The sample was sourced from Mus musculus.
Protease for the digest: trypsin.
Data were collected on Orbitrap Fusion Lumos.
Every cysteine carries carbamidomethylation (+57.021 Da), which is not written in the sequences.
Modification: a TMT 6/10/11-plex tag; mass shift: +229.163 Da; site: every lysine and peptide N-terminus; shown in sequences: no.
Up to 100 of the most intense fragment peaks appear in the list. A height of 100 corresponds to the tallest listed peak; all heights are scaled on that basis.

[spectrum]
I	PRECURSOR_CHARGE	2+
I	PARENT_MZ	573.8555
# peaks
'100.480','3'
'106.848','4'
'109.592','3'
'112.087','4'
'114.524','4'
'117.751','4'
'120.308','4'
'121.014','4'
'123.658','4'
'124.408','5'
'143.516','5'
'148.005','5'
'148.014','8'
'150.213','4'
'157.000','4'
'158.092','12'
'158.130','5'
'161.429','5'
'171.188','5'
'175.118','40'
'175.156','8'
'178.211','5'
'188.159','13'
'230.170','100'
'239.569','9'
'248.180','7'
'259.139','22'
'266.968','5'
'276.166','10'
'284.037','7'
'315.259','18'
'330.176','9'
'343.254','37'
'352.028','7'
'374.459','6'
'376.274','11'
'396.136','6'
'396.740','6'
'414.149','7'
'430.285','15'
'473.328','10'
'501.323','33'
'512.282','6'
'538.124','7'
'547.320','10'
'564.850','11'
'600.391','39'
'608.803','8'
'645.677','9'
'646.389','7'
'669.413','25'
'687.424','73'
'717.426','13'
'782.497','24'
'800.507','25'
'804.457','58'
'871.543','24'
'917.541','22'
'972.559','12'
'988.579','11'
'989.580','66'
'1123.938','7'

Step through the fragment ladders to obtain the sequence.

With m/z 573.8555 and charge 2+, the precursor has a neutral mass of 1145.696 Da.

Reading the y ions from the C-terminus, with water plus a proton (19.018) as the start:
y1 175.118: +156.100 = R
y2 276.166: +101.048 = T
y? 547.320: +271.154 = an unresolved gap
y? 646.389: +99.069 = V
y? 717.426: +71.037 = A
y? 804.457: +87.031 = S
Remaining mass between the last y ion and MH+: 342.25 = L/I with the terminal +229.16

b series, read from the N-terminus, starting from a proton (1.007):
b1 343.254: +342.247 = L/I with the terminal +229.16
b2 430.285: +87.031 = S
b3 501.323: +71.038 = A
b4 600.391: +99.068 = V
b5 687.424: +87.033 = S
b6 800.507: +113.083 = L/I
b7 871.543: +71.036 = A
From: last b ion; to: whole peptide (MH+ - H2O); difference: 257.15 = a gap that may be R + T (this step gives no order)

The spectrum matches ISAVSLATR, whose calculated mass is 1145.697 Da. Telling L from I takes more than these masses.

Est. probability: 99%
Fragment annotation: 112.087: imm R-NH3, 158.092: y1-NH3, 175.118: y1, 230.170: cleaved tag, 259.139: y2-NH3, 276.166: y2, 315.259: a1, 330.176: y3-NH3, 343.254: b1, 430.285: b2, 473.328: a3, 501.323: b3, 547.320: y5, 564.850: parent-H2O++, 600.391: b4, 646.389: y6, 669.413: b5-H2O, 687.424: b5, 717.426: y7, 782.497: b6-H2O, 800.507: b6, 804.457: y8, 871.543: b7